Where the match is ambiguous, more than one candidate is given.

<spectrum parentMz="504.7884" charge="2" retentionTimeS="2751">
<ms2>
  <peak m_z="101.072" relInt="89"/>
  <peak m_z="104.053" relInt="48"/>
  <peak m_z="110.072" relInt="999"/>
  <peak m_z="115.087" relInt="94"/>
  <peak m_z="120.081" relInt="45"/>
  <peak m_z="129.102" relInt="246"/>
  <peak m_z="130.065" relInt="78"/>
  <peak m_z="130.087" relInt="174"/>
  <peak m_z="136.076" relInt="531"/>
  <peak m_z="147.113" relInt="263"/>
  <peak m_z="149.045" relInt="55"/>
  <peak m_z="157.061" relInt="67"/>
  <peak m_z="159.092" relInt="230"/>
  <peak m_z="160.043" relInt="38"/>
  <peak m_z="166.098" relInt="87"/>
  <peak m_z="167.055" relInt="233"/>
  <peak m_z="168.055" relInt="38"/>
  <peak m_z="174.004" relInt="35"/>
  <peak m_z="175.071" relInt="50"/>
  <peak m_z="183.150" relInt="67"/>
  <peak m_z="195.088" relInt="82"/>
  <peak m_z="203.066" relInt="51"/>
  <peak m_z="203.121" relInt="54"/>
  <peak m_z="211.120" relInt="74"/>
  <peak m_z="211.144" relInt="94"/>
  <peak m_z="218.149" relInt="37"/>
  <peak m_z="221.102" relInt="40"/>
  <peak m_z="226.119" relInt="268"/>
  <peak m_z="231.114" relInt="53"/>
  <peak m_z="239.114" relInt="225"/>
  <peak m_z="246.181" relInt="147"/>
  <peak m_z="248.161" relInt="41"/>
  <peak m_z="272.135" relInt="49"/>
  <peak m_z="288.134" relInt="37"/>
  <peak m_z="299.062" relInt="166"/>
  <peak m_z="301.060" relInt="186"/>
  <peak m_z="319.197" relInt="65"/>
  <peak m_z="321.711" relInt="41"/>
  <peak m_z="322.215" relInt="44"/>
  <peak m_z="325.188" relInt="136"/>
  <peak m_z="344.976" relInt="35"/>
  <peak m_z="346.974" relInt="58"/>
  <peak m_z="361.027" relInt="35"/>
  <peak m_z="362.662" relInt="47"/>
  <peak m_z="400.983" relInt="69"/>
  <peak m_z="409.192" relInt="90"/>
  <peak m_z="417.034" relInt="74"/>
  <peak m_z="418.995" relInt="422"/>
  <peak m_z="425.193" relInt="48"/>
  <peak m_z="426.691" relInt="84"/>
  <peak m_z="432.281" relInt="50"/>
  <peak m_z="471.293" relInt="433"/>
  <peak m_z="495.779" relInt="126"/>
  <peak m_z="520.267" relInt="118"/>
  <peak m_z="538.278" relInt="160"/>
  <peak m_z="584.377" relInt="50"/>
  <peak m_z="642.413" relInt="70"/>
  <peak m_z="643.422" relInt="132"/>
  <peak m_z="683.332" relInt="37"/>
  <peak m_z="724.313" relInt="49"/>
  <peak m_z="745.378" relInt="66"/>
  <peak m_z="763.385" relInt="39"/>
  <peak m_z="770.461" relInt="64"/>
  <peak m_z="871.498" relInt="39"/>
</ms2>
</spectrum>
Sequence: HTWLPQVK - secure, 99%
Modified residues: none; Chemical formula: C48H73N13O11; Error: +6.9 ppm; Organism: Chlamydomonas reinhardtii; Order not shown by the fragments: P5-Q6
Annotation: y1+ at 147.113; y2+ at 246.181; y4+ at 471.293; y5+ at 584.377; y6+ at 770.461; y7+ at 871.498; b2+ at 239.114; b3+ at 425.193; b4+ at 538.278; b6+ at 763.385; y1-H2O+ at 129.102; y1-NH3+ at 130.087; b2-H2O+ at 221.102; b4-H2O+ at 520.267; b6-H2O+ at 745.378; a2+ at 211.120; p-H2O++ at 495.779; int. LP-CO at 183.150; int. LP at 211.144; int. PQ at 226.119; int. TW at 288.134; int. PQV at 325.188; Imm-Q at 101.072; Imm-H at 110.072; Imm-W at 159.092

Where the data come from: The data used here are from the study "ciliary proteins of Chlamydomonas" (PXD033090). The analysed material came from Chlamydomonas reinhardtii. Conditions of this sample: strain: 21gr (CC-1690, mt+); genotype: wild type; material: cilia. enzyme=trypsin. Fragmentation: HCD; instrument: Q Exactive HF.